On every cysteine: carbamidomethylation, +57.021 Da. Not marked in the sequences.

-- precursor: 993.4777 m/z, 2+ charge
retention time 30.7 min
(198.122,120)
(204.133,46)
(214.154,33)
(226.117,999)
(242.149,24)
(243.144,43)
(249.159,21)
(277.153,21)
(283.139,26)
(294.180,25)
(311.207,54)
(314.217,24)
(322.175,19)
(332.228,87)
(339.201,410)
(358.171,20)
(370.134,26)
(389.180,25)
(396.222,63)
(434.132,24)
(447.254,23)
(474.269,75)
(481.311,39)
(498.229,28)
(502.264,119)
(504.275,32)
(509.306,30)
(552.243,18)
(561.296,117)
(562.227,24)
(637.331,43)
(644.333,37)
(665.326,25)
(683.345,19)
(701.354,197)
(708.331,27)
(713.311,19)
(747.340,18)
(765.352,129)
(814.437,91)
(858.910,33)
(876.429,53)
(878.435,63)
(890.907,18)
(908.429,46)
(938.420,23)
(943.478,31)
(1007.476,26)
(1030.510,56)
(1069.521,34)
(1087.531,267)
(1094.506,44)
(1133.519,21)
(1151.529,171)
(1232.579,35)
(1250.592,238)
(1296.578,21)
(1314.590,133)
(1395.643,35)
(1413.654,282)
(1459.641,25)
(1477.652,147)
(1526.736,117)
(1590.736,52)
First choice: GIPQIYYGSEIGM[+15.9949]GGDKGK 99%
Modifications: oxidation on M13
Backbone bonds with an ion: 15 of 18
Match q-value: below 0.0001
Species: Flavobacterium johnsoniae
Measured neutral mass: 1984.941 Da
Assignments: {"204.133": "y2", "314.217": "y3-H2O", "332.228": "y3", "339.201": "IPQ internal", "358.171": "GGDK internal", "396.222": "b4", "447.254": "y4", "481.311": "a5", "502.264": "PQIY internal", "504.275": "y5", "509.306": "b5", "561.296": "y6", "644.333": "y7-CH4SO", "665.326": "PQIYY internal", "701.354": "y8-CH4SO", "708.331": "y7", "747.340": "y8-H2O", "765.352": "y8", "814.437": "y9-CH4SO", "876.429": "y17-CH4SO^2", "878.435": "y9", "908.429": "y17^2", "943.478": "y10-CH4SO", "1007.476": "y10", "1030.510": "y11-CH4SO", "1087.531": "y12-CH4SO", "1094.506": "y11", "1133.519": "y12-H2O", "1151.529": "y12", "1250.592": "y13-CH4SO", "1296.578": "y13-H2O", "1314.590": "y13", "1413.654": "y14-CH4SO", "1459.641": "y14-H2O", "1477.652": "y14", "1526.736": "y15-CH4SO", "1590.736": "y15"}

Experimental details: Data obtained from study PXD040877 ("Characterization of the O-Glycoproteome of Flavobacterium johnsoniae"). Material from Flavobacterium johnsoniae UW101 was analysed. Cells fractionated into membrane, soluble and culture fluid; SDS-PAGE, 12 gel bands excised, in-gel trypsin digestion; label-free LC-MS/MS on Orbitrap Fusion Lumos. Sample conditions: strain: UW101; material: soluble fraction; extract: SDS-PAGE gel bands, trypsin digest. The proteins were cleaved with trypsin. MS/MS acquired on Orbitrap Fusion Lumos.